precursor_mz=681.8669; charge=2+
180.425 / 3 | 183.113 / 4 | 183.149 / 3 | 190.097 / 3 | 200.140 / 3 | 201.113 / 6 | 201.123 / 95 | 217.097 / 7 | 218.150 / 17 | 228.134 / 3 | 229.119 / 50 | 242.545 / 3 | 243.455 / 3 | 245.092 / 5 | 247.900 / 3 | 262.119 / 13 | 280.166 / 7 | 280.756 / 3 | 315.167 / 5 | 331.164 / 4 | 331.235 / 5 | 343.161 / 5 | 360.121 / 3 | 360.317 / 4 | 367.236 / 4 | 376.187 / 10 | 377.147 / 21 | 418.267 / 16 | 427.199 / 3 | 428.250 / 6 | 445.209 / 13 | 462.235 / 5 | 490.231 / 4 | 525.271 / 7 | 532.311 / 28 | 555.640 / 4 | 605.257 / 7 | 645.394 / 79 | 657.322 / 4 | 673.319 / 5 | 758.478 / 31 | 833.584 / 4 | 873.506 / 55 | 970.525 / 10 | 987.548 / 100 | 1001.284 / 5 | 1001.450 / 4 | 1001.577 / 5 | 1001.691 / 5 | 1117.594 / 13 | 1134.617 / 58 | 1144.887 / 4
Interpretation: DLFNDILNSIAK - 99%
Mods: none
Monoisotopic mass: 1361.7191 Da
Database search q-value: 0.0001
Source protein: ARF guanine-nucleotide exchange factor 2 (GEA2, P39993)
Protein positions: 855-866
Observed mass: 1361.719 Da
Fragment annotation: 200.140 = y2-H2O; 201.123 = a2; 218.150 = y2; 228.134 = internal LN; 229.119 = b2; 262.119 = internal FN; 315.167 = internal LNS; 331.235 = y3; 343.161 = internal NDI; 376.187 = b3; 377.147 = internal FND; 418.267 = y4; 428.250 = y8-H2O^2; 462.235 = a4; 490.231 = b4; 532.311 = y5; 605.257 = b5; 645.394 = y6; 758.478 = y7; 873.506 = y8; 970.525 = y9-NH3; 987.548 = y9; 1117.594 = y10-NH3; 1134.617 = y10

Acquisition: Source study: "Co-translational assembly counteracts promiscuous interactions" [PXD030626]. Species: Saccharomyces cerevisiae. Sample details: material: affinity pull-down eluate. The peptides result from digestion with trypsin. The instrument in this experiment was Orbitrap Fusion Lumos. Peaks come from MaxQuant's processed lists, in which most multiply charged fragments are given as 1+.